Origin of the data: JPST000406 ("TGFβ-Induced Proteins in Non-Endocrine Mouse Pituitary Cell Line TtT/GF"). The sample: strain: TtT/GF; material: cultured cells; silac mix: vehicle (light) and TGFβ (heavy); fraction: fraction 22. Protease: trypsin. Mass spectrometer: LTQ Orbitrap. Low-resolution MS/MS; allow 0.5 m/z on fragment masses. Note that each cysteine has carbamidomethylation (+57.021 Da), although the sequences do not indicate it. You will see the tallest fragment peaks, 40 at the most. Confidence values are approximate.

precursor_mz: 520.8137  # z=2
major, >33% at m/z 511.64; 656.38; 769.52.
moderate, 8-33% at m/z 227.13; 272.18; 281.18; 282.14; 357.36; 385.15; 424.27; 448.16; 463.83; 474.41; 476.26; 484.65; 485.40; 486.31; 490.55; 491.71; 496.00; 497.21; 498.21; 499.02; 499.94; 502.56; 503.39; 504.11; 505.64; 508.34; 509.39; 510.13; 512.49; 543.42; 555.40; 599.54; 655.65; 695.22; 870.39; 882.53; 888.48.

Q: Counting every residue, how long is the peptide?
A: The peptide is 9 residues long.

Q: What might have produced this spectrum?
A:
* TGLLGIFWK[+6.0201] [99%]

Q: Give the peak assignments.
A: b3 (272.18); b4 or y6 2+ (385.15); b5-H2O (424.27); y3 (486.31); parent-H2O 2+ (511.64); b6 (555.40); y5 (656.38); y6 (769.52); y7 (882.53); b8 (888.48)

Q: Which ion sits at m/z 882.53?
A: The ion observed at m/z 882.53 is y7. It represents the last 7 residues (LLGIFWK), charge 1+.